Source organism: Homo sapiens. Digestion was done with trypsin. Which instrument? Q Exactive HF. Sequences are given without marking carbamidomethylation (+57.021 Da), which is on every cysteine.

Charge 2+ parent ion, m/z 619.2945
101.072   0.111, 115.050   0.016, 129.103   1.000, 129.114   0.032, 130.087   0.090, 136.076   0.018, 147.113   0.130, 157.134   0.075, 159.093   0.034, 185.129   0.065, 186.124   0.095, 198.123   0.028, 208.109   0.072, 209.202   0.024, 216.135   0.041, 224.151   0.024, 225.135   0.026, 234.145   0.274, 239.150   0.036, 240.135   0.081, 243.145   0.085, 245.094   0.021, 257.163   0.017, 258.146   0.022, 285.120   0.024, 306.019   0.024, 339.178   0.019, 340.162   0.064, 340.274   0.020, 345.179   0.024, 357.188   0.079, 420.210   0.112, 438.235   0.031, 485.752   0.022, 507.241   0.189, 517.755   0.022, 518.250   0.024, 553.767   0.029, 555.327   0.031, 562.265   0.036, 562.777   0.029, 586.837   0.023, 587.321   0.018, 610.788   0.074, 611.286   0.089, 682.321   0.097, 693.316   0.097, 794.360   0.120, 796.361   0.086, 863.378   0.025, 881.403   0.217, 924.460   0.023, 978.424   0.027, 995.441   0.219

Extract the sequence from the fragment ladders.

Neutral precursor mass: 1236.574 Da, from m/z 619.2945 at charge 2+.

Stepping through the y ions from the C-terminus, beginning from water plus a proton (19.018):
y1 147.113: +128.095 = K
y2 234.145: +87.032 = S
y ion 420.210: +186.065 = a gap, perhaps W, or A + D, or E + G
y ion 507.241: +87.031 = S
y ion 693.316: +186.075 = W
y ion 794.360: +101.044 = T
y ion 881.403: +87.043 = S
y ion 995.441: +114.038 = N
Intact peptide (MH+) less the final y ion: 242.14 = a gap, perhaps E + L/I, or K + N

Start at 1.007 (a proton) and follow the b series from the N-terminus:
b ion 115.050: +114.043 = tentatively N, or G + G
b ion 243.145: +128.095 = K
b ion 357.188: +114.043 = N

The steps fix <114.043>KNSTWS<186.065>SK, where a mass stands for residues that they leave open.

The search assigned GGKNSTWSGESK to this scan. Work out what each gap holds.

114.043 = GG (calculated 114.043)
186.065 = GE (calculated 186.064)
Peptide mass: 1236.573 Da (calculated).

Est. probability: 0.99
What each peak is: 147.113 -> y1 +K | 234.145 -> y2 +S | 420.210 -> y4 +GE | 507.241 -> y5 +S | 693.316 -> y6 +W | 794.360 -> y7 +T | 881.403 -> y8 +S | 995.441 -> y9 +N | 115.050 -> b2 +GG | 243.145 -> b3 +K | 357.188 -> b4 +N | 129.103 -> y1-H2O | 130.087 -> y1-NH3 | 216.135 -> y2-H2O | 345.179 -> y3-H2O | 978.424 -> y9-NH3 | 225.135 -> b3-H2O | 339.178 -> b4-H2O | 340.162 -> b4-NH3 | 186.124 -> int GK | 159.093 -> immonium W